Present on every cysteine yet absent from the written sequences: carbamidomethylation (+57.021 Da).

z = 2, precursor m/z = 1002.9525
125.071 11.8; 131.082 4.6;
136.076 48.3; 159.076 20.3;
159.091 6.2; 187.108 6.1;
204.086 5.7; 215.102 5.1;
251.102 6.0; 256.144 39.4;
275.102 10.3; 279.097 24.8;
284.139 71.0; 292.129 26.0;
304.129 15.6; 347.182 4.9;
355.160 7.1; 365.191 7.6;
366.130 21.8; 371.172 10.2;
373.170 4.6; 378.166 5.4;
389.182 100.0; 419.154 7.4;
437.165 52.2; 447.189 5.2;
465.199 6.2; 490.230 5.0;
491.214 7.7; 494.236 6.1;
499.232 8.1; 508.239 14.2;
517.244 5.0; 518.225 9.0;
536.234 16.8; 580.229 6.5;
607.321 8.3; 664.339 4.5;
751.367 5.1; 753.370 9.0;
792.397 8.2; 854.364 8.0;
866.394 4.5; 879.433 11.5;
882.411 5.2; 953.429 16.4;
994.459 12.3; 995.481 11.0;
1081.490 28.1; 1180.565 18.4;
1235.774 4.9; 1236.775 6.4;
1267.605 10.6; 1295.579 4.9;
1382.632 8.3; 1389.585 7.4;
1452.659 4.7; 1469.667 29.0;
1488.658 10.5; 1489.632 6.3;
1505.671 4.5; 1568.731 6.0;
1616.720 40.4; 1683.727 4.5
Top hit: ASYDVSDSGQLEHVQPWS
Reliability: confident
Modifications: none
Elemental formula: C87H125N23O32
Precursor mass error: +2.2 ppm
Intensity explained: 77%
Bonds covered: 13 of 17
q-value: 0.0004
Organism: Homo sapiens
Order taken from the database: A1-S2, Y3-D4, G9-Q10, W17-S18
Ion assignments:
  131.08 a2
  136.08 imm Y
  159.08 b2
  159.09 imm W
  187.11 int. VS
  215.10 int. DV
  251.10 int. SY
  256.14 int. PW-CO
  279.10 int. YD
  284.14 int. PW
  292.13 y2
  304.13 b3-H2O
  365.19 int. HVQ
  366.13 int. SYD
  371.17 y3-H2O
  378.17 int. YDV
  389.18 y3
  419.15 b4-H2O
  437.17 b4
  465.20 int. SYDV
  494.24 int. EHVQ
  499.23 y4-H2O
  508.24 a5
  517.24 y4
  518.23 b5-H2O
  536.23 b5
  753.37 y6
  882.41 y7
  995.48 y8
  1180.57 y10
  1267.61 y11
  1382.63 y12
  1389.59 b13
  1469.67 y13
  1488.66 b14
  1568.73 y14
  1616.72 b15

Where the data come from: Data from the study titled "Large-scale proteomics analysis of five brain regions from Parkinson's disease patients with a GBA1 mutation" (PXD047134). The sample originates from Homo sapiens. Sample conditions: material: brain tissue; clinical group: idiopathic Parkinson's disease. The digest was prepared with trypsin. Fragmentation was carried out by HCD, with Q Exactive HF as the instrument.